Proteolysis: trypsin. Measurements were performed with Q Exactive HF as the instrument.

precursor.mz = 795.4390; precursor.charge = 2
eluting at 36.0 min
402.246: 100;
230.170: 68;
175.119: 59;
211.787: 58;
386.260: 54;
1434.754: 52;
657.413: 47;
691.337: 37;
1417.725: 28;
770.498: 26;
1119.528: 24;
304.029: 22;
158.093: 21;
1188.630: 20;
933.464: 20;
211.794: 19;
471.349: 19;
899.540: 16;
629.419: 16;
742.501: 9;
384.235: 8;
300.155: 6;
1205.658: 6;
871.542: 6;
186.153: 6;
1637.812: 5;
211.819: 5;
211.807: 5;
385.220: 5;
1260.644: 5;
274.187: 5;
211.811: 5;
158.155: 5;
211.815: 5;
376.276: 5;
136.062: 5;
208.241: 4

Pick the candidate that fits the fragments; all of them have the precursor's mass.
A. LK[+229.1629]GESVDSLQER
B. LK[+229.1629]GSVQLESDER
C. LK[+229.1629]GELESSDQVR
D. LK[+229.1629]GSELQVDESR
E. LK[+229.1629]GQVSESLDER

LK[+229.1629]GELESSDQVR, option C. Matches among the b and y ions: 5 for A, 3 for B, 11 for C, 3 for D and 3 for E.

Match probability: 99%
Fragment ions: 158.093 is y1-NH3 | 175.119 is y1 | 230.170 is whole tag | 274.187 is y2 | 300.155 is internal GEL | 384.235 is y3-H2O | 385.220 is y3-NH3 | 402.246 is y3 | 471.349 is b2 | 629.419 is a4 | 657.413 is b4 | 691.337 is y6 | 742.501 is a5 | 770.498 is b5 | 871.542 is a6 | 899.540 is b6 | 933.464 is y8 | 1119.528 is y10 | 1188.630 is b9